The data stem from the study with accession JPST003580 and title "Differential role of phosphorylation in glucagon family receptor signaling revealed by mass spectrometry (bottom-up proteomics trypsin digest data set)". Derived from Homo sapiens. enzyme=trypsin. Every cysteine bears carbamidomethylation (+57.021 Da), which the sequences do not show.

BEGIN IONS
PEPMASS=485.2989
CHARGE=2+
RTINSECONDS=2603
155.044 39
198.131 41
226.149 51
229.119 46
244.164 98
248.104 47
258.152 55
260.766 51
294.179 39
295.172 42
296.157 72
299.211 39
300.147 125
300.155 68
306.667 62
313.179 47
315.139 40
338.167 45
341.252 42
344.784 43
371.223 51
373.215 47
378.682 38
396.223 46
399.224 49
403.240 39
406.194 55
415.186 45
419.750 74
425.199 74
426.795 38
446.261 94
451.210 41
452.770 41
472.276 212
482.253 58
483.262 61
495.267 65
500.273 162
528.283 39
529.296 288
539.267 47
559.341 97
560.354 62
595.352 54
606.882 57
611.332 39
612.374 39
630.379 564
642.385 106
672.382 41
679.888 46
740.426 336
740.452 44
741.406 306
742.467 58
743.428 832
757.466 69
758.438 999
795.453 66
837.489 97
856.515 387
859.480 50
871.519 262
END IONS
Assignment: ILTLGEVPK
Confidence: 0.99
Alternative assignments: none in contention
Modifications: none
Elemental formula: C45H80N10O13
Intensity explained: 29%
Backbone bonds with an ion: 6 of 8
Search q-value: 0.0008
Taxon: Homo sapiens
Measured neutral mass: 968.583 Da
Stretches of unproven order: E6-V7, P8-K9
Peak labels:
  743.428 y7
  856.515 y8
  529.296 y5
  472.276 y4
  642.385 y6
  244.164 y2
  419.750 y8-H2O++
  300.155 internal LGE
  399.224 internal LGEV
  313.179 y6-NH3++